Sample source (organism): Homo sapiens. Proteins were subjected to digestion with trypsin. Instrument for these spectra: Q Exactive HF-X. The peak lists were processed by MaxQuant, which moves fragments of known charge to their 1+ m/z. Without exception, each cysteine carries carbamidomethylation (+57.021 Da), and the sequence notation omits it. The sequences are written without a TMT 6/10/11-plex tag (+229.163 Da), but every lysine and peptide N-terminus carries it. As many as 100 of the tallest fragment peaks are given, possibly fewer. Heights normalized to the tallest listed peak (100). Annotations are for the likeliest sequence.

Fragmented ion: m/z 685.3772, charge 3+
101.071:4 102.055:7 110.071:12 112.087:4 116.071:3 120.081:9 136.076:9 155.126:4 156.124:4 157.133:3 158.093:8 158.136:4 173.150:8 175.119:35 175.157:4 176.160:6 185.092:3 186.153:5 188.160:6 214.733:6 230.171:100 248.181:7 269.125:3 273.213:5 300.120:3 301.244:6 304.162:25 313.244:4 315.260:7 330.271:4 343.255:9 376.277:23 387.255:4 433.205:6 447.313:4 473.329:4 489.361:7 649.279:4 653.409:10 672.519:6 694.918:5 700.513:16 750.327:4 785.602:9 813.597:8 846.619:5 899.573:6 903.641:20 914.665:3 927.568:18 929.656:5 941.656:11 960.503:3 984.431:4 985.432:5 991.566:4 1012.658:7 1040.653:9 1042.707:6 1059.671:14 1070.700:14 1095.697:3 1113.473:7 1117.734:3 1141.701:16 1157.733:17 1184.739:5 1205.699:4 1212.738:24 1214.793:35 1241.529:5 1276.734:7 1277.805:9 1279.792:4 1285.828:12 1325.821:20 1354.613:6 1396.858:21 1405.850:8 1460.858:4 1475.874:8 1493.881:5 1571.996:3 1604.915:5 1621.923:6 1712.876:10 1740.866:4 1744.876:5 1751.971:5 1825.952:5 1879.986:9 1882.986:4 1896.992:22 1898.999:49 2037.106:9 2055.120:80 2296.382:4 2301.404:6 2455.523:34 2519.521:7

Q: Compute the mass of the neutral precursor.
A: A neutral mass of 2053.110 Da follows from (m/z − 1.00728) × 3.

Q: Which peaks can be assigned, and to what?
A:
175.119 → y1 +R
304.162 → y2 +E
433.205 → y3 +E
649.279 → y5 +SE
750.327 → y6 +T
984.431 → y8 +SF
1113.473 → y9 +E
1241.529 → y10 +Q
1354.613 → y11 +I
343.255 → b1 +I
700.513 → b2 +K
813.597 → b3 +I
941.656 → b4 +Q
1070.700 → b5 +E
1157.733 → b6 +S
1405.850 → b8 +FT
1621.923 → b10 +SE
158.093 → y1-NH3
694.918 → b8-NH3++
315.260 → a1
672.519 → a2
785.602 → a3
1042.707 → a5
101.071 → Q immonium
102.055 → E immonium
112.087 → R-NH3 immonium
120.081 → F immonium
230.171 → whole tag

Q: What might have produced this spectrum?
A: IKIQESFTSEEER
Confidence: near certain
Runners-up: none

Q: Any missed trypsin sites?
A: Yes, 1: after K2.

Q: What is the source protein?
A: Partitioning defective 3 homolog (PARD3, Q8TEW0), residues 1041 to 1053.